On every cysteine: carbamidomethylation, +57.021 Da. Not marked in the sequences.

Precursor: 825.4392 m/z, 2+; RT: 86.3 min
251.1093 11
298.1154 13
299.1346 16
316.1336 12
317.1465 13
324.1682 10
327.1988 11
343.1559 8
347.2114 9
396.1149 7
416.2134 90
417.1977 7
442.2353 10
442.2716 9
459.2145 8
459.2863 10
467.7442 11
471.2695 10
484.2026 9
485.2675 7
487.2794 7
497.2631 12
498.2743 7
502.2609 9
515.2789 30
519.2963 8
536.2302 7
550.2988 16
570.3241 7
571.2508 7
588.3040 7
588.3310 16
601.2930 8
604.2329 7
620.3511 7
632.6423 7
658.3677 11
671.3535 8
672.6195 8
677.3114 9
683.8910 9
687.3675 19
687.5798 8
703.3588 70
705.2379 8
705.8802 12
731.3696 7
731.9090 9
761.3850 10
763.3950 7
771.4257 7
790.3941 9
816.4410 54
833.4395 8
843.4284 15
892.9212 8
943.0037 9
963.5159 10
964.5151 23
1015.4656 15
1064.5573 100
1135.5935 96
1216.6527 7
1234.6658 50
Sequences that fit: {"TSQVVATFLDELAQK": 0.99}
Modified residues: none | Monoisotopic mass: 1648.8672 Da | Mass error: -2.0 ppm | Intensity explained: 60% | Backbone bonds with an ion: 9 of 14 | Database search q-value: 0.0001 | Protein match: Thimet oligopeptidase (THOP1, Q1JPJ8) | Protein positions: 287-301 | Protein's organism: Bos taurus | Residues whose order the peaks leave open: T1-Q3, L12-K15
Fragment assignments: 299.13 [b3-18], 317.15 [b3], 327.20 [int QVV], 416.21 [b4], 442.27 [y4-17], 459.29 [y4], 497.26 [b5-18], 515.28 [b5], 570.32 [y5-18], 588.33 [y5], 658.37 [y12-18^2], 687.37 [b7], 703.36 [y6], 816.44 [y7], 963.52 [y8], 1064.56 [y9], 1135.59 [y10], 1216.65 [y11-18], 1234.67 [y11]

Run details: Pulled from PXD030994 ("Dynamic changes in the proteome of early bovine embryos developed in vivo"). The sample was obtained from Bos taurus. The study follows proteome changes across preimplantation development of bovine embryos produced in vivo in superovulated, inseminated donor cows. Pools of embryos at successive stages (8-12 cell, morula, compact morula, blastocyst in these runs) were compared by label-free spectral counting, with pairwise comparisons between consecutive stages. Digestion: trypsin. Instrument of acquisition: timsTOF Pro.